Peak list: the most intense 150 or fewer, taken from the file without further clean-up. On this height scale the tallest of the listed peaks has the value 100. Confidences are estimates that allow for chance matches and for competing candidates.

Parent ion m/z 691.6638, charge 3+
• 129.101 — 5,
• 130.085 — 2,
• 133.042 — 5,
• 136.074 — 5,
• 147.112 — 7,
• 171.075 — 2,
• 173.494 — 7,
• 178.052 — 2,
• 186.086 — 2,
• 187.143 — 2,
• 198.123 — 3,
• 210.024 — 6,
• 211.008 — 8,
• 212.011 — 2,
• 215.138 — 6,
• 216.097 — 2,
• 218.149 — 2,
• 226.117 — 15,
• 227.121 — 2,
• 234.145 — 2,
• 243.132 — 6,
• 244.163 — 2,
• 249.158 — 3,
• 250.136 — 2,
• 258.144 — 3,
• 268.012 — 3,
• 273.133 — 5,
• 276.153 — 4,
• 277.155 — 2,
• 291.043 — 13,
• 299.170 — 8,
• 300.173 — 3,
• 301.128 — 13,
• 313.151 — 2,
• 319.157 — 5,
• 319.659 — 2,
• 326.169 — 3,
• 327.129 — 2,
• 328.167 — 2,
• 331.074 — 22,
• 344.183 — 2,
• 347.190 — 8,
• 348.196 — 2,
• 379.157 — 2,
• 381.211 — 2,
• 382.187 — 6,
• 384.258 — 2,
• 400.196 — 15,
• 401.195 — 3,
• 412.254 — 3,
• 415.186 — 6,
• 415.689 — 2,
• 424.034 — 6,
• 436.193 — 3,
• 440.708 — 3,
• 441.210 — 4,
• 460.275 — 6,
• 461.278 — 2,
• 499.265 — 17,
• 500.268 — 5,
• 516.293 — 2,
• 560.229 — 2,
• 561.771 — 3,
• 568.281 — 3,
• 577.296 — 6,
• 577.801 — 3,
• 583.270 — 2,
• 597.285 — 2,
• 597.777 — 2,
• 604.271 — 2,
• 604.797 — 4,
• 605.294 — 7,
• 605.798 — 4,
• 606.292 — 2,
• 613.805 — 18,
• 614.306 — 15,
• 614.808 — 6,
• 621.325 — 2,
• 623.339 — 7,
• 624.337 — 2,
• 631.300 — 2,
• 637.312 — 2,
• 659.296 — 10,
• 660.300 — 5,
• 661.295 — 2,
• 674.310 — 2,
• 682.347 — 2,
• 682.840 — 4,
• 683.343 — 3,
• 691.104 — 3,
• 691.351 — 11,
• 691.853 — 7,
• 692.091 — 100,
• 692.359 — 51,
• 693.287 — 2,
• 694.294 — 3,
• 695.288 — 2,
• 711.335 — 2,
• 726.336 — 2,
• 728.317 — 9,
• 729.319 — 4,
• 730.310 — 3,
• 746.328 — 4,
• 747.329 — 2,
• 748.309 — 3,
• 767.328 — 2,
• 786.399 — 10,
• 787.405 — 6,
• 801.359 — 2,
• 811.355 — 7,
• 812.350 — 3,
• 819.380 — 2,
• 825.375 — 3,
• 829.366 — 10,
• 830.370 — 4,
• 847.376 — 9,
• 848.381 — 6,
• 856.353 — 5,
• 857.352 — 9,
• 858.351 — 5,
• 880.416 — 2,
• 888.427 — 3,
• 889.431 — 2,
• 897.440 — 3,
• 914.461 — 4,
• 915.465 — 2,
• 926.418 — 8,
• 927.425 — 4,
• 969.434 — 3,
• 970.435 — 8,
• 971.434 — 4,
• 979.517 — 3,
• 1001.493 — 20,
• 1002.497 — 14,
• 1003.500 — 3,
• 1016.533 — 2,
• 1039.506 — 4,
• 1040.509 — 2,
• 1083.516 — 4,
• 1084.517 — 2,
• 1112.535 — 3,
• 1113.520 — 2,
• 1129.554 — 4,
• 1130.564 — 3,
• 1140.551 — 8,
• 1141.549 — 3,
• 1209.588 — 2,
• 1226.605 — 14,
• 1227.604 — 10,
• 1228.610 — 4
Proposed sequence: HYVVC(+57.02)STPQSQYYLAEK (prob. 0.99)
Modified residues: carbamidomethylation on C5; Molecular formula: C93H137N23O29S; Theoretical neutral mass: 2071.9673 Da; Matched intensity: 47%; Cleavages seen: 15 of 16; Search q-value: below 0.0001; Protein: Tyrosine-protein kinase BTK (Btk, P35991); Taxon: Mus musculus; Order not shown by the fragments: H1-Y2
Interpreted peaks: 129.101 y1-H2O | 130.085 y1-NH3 | 133.042 Imm-C(cam) | 136.074 Imm-Y | 147.112 y1 | 198.123 int(PQ-CO) | 216.097 int(QS) | 226.117 int(PQ) | 227.121 int(PQ)+i | 249.158 int(YL-CO) | 250.136 b4²⁺ | 258.144 y2-H2O | 273.133 a2 | 276.153 y2 | 277.155 int(YL) | 301.128 b2 | 313.151 int(PQS) | 347.190 y3 | 348.196 y3+i | 379.157 int(SQY) | 382.187 b3-H2O | 400.196 b3 | 415.186 b7-H2O²⁺ | 415.689 b7-H2O²⁺+i | 441.210 int(PQSQ) | 460.275 y4 | 461.278 y4+i | 499.265 b4 | 500.268 b4+i | 604.271 int(PQSQY) | 604.797 y10-H2O²⁺ | 605.294 y10-NH3²⁺ | 605.798 y10-NH3²⁺+i | 613.805 y10²⁺ | 614.306 y10²⁺+i | 614.808 y10²⁺+2i | 623.339 y5 | 624.337 y5+i | 631.300 a5 | 659.296 b5 | 660.300 b5+i | 728.317 b6-H2O | 729.319 b6-H2O+i | 746.328 b6 | 747.329 b6+i | 786.399 y6 | 787.405 y6+i | 819.380 a7 | 829.366 b7-H2O | 830.370 b7-H2O+i | 847.376 b7 | 848.381 b7+i | 897.440 y7-NH3 | 914.461 y7 | 915.465 y7+i | 926.418 b8-H2O | 927.425 b8-H2O+i | 1001.493 y8 | 1002.497 y8+i | 1003.500 y8+2i | 1129.554 y9 | 1130.564 y9+i | 1209.588 y10-NH3 | 1226.605 y10 | 1227.604 y10+i | 1228.610 y10+2i

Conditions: Sample source (organism): Mus musculus. Enzymatic digestion was performed using trypsin. MS2 spectra: HCD, acquired on Orbitrap Fusion Lumos.